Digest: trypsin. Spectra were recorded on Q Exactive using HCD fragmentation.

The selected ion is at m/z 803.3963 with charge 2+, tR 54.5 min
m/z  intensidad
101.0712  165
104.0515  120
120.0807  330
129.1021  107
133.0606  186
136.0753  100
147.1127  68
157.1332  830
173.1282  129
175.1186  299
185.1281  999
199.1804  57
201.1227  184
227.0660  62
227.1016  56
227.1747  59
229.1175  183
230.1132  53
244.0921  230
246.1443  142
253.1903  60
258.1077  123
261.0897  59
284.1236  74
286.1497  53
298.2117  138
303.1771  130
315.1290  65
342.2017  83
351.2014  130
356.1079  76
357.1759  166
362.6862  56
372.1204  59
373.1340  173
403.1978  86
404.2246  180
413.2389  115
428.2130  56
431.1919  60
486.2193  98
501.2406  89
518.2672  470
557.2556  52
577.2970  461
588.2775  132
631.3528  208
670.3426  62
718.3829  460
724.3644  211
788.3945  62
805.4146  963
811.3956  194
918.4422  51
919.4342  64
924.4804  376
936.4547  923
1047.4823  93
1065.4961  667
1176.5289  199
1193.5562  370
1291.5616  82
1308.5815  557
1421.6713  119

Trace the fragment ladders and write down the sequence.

The precursor m/z of 803.3963 at charge 2+ translates to a neutral mass of 1604.778 Da.

Reading the y ions from the C-terminus, with water plus a proton (19.018) as the start:
y1 175.1186: +156.1008 = R
y2 303.1771: +128.0585 = Q
y3 404.2246: +101.0475 = T
y4 518.2672: +114.0426 = N
y5 631.3528: +113.0856 = L/I
y6 718.3829: +87.0301 = S
y7 805.4146: +87.0317 = S
y8 936.4547: +131.0401 = M
y9 1065.4961: +129.0414 = E
y10 1193.5562: +128.0601 = Q
y11 1308.5815: +115.0253 = D
y12 1421.6713: +113.0898 = L/I
Difference between MH+ and the last y ion: 184.11 = a gap, perhaps A + L/I

b series, read from the N-terminus, beginning at a proton (1.007):
b2 185.1281: +184.1208 = a gap, perhaps A + L/I
b3 298.2117: +113.0836 = L/I
b4 413.2389: +115.0272 = D
b6 670.3426: +257.1037 = a gap, perhaps A + W, or E + Q

Sequence with mass gaps: <gap 184.1208>LDQEMSSLNTQR. Leu and Ile weigh the same, so both are written L.

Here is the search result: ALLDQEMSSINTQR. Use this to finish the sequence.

The gap of 184.1208 is AL, calculated 184.121.
The whole peptide comes to 1604.783 Da, against 1604.778 measured.

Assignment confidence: 0.99
Identified fragments: 175.1186 y1 +R, 303.1771 y2 +Q, 404.2246 y3 +T, 518.2672 y4 +N, 631.3528 y5 +I, 718.3829 y6 +S, 805.4146 y7 +S, 936.4547 y8 +M, 1065.4961 y9 +E, 1193.5562 y10 +Q, 1308.5815 y11 +D, 1421.6713 y12 +L, 185.1281 b2 +AL, 298.2117 b3 +L, 413.2389 b4 +D, 670.3426 b6 +QE, 286.1497 y2-NH3, 501.2406 y4-NH3, 788.3945 y7-NH3, 918.4422 y8-H2O, 919.4342 y8-NH3, 1047.4823 y9-H2O, 1176.5289 y10-NH3, 588.2775 y10-H2O²⁺, 1291.5616 y11-NH3, 157.1332 a2, 173.1282 int(SI-CO), 199.1804 int(LL-CO), 201.1227 int(SI), 227.1747 int(LL), 229.1175 int(LD), 230.1132 int(TQ), 244.0921 int(DQ), 258.1077 int(QE), 261.0897 int(EM), 342.2017 int(LLD), 357.1759 int(LDQ), 373.1340 int(DQE), 486.2193 int(LDQE), 101.0712 Q immonium, 104.0515 M immonium